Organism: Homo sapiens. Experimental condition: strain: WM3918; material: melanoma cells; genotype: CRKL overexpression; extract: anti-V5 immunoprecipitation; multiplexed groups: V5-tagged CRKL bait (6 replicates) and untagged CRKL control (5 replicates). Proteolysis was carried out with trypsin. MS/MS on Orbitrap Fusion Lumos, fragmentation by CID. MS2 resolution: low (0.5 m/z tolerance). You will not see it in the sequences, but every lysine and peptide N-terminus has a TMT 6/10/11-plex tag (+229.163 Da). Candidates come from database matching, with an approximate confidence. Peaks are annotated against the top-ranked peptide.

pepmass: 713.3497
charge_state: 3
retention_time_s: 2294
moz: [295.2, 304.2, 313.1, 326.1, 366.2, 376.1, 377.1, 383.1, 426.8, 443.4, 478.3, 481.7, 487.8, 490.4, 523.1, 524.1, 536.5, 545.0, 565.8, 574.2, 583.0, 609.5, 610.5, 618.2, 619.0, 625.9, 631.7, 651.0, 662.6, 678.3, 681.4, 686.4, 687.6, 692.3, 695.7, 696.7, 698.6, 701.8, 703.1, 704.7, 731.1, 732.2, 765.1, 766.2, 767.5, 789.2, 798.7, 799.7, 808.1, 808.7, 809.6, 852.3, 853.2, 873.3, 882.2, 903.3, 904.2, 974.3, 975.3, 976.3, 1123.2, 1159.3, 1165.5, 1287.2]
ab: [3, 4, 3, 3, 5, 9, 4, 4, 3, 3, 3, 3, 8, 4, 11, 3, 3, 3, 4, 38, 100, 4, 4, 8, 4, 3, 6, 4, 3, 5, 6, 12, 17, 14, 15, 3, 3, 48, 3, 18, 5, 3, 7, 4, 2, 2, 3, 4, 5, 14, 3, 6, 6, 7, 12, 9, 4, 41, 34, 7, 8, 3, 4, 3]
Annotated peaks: y3^2+ = 326.1, y1 = 376.1, y4^2+ = 383.1, b8^2+ = 487.8, y2 = 523.1, y2 13C = 524.1, y8-17^2+ or y8-18^2+ = 574.2, y8^2+ = 583.0, y9^2+ = 618.2, b12^2+ = 687.6, y11-17^2+ or y11-18^2+ = 695.7, y11^2+ = 704.7, b5 = 731.1, b5 13C = 732.2, b14^2+ = 808.7, y5 = 852.3, b15^2+ = 882.2, b7 = 903.3, b7 13C = 904.2, b8 = 974.3
Best candidate: NSGGWGDAPSQSNQM[Oxidation]K (prob. 99%)
PTMs: oxidation on M15; Chemical formula: C83[13C]8H142N24[15N]2O31S; Precursor error: +0.4 ppm; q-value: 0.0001; Order not fixed by the main ion series: N1-W5, G6-D7, P9-Q11